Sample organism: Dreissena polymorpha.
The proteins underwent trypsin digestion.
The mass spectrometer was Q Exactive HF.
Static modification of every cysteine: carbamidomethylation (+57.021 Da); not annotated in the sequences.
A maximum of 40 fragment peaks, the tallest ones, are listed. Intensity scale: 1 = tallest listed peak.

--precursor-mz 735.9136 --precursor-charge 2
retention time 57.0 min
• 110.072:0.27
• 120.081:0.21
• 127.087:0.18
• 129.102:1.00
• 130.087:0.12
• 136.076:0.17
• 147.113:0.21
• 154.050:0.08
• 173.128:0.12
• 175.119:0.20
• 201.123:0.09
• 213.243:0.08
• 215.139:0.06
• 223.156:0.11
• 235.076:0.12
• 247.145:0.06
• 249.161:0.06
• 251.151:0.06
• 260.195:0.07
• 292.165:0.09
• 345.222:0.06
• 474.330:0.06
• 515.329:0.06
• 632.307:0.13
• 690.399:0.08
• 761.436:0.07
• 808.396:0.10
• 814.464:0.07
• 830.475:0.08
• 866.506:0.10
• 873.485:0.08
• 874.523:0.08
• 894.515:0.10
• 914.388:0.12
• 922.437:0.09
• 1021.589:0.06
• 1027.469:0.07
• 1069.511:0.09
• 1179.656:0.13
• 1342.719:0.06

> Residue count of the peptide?
It has 13 residues.

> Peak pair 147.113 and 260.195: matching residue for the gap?
With a residue mass of 113.084, leucine or isoleucine (L/I) matches the gap of 113.082.

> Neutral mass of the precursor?
1469.813 Da, found by subtracting 1.00728 from the m/z and multiplying the difference by 2.

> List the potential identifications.
KYSAFLASETLIK
Assignment confidence: 0.99

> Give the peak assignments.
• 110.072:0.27 ?
• 120.081:0.21 imm(F)
• 127.087:0.18 ?
• 129.102:1.00 y1-H2O
• 130.087:0.12 y1-NH3
• 136.076:0.17 imm(Y)
• 147.113:0.21 y1
• 154.050:0.08 ?
• 173.128:0.12 ?
• 175.119:0.20 ?
• 201.123:0.09 ?
• 213.243:0.08 ?
• 215.139:0.06 ?
• 223.156:0.11 ?
• 235.076:0.12 ?
• 247.145:0.06 ?
• 249.161:0.06 ?
• 251.151:0.06 ?
• 260.195:0.07 y2
• 292.165:0.09 b2
• 345.222:0.06 ?
• 474.330:0.06 y4
• 515.329:0.06 ?
• 632.307:0.13 ?
• 690.399:0.08 y6
• 761.436:0.07 y7
• 808.396:0.10 ?
• 814.464:0.07 ?
• 830.475:0.08 ?
• 866.506:0.10 ?
• 873.485:0.08 ?
• 874.523:0.08 y8
• 894.515:0.10 ?
• 914.388:0.12 ?
• 922.437:0.09 ?
• 1021.589:0.06 y9
• 1027.469:0.07 ?
• 1069.511:0.09 ?
• 1179.656:0.13 y11
• 1342.719:0.06 y12